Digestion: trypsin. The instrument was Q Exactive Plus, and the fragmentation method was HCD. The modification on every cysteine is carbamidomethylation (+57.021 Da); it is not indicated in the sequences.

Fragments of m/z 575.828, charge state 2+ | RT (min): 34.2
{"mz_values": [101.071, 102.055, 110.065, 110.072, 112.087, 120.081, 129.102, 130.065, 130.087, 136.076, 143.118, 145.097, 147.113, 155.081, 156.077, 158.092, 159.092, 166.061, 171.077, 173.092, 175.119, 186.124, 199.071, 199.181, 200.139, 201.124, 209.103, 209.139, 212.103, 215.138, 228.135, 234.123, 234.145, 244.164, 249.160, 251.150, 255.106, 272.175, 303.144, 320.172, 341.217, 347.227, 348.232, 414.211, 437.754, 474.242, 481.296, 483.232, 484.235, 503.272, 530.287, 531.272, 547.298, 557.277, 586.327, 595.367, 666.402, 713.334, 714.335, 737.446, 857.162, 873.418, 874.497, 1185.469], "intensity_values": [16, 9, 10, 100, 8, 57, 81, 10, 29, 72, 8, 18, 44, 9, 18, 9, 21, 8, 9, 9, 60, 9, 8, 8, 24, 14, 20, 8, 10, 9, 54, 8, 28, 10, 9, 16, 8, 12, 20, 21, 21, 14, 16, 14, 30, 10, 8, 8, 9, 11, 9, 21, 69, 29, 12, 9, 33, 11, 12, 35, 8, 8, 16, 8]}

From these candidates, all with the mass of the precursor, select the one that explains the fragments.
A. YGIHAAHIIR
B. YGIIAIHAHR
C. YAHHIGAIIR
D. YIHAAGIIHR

D

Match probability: 98%
Fragment assignments: 110.072 = imm H, 112.087 = imm R-NH3, 136.076 = imm Y, 158.092 = y1-NH3, 175.119 = y1, 249.160 = a2, 414.211 = b3, 437.754 = y8^2, 595.367 = y5, 666.402 = y6, 737.446 = y7, 874.497 = y8